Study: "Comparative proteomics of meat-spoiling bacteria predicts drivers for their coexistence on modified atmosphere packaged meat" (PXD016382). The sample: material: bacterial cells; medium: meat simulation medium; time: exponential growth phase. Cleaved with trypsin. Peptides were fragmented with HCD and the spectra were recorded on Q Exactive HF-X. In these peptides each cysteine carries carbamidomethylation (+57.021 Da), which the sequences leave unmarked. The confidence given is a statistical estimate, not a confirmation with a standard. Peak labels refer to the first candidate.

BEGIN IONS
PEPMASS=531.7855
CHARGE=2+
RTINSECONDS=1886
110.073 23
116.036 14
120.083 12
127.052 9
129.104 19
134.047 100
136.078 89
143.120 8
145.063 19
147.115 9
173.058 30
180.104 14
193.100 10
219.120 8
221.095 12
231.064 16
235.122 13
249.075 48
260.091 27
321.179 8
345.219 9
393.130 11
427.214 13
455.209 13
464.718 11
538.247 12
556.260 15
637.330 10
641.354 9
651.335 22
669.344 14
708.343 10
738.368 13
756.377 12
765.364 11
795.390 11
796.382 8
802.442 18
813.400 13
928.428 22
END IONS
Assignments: 147.115 is y1, 345.219 is y3, 802.442 is y7
Sequence: IM[Oxidation]SLQEPTK (confidence 0.90)
Elemental formula: C45H79N11O16S | Theoretical neutral mass: 1061.5427 Da | Error: +12.9 ppm | Bonds covered: 3 of 8 | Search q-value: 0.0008 | Protein's organism: Carnobacterium maltaromaticum | Neutral mass: 1061.556 Da